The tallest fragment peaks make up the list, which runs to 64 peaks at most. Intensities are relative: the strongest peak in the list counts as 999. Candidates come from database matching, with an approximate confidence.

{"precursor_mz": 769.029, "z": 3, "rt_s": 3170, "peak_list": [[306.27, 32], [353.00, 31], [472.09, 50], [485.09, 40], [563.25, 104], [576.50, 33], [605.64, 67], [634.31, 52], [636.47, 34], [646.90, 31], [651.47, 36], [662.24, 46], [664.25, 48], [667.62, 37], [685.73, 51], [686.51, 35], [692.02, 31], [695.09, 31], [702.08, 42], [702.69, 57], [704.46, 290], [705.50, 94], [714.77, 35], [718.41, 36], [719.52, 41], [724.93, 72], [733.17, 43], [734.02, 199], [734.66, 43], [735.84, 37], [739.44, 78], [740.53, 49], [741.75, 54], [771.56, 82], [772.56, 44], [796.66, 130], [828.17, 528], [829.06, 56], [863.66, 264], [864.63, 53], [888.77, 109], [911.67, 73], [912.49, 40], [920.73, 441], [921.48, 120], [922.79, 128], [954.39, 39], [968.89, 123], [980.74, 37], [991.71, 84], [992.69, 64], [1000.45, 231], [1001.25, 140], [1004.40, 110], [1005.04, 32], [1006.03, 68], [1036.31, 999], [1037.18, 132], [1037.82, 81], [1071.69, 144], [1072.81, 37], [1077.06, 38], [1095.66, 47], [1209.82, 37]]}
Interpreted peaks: b3 at 306.27; b5-NH3 at 563.25; y11^2 at 605.64; b6-NH3 at 634.31; b6 at 651.47; y6 at 704.46; y6 13C at 705.50; y13-H2O^2 at 734.02; y14^2 at 771.56; y15^2 at 828.17; y16^2 at 863.66; y17^2 at 920.73; y8 at 922.79; y18-H2O^2 at 991.71; y18^2 at 1000.45; y19^2 at 1036.31; y9 at 1037.82; y11 at 1209.82
Potential peptides:
1. YAAC[Carbamidomethyl]NAIGQM[Oxidation]ATDFAPGFQKK [0.99]
Modified residues: carbamidomethylation on C4 and oxidation on M10; Molecular formula: C101H153N27O31S2; Calculated monoisotopic mass: 2304.0667 Da; Matched intensity: 58%; Backbone bonds with an ion: 10 of 20; Source protein: Importin-5 (IPO5, A0A8V0XP15); Organism: Gallus gallus; Neutral mass: 2304.065 Da; Order not shown by the fragments: Y1-A2, G8-M10, A11-T12, F14-A15, P16-K21

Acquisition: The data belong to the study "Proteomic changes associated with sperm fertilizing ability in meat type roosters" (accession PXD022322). Sample: Gallus gallus. The sample: material: spermatozoa. The peptides result from digestion with trypsin. Acquisition instrument: LTQ Orbitrap Velos. The fragment scans are low resolution (about ±0.5 m/z).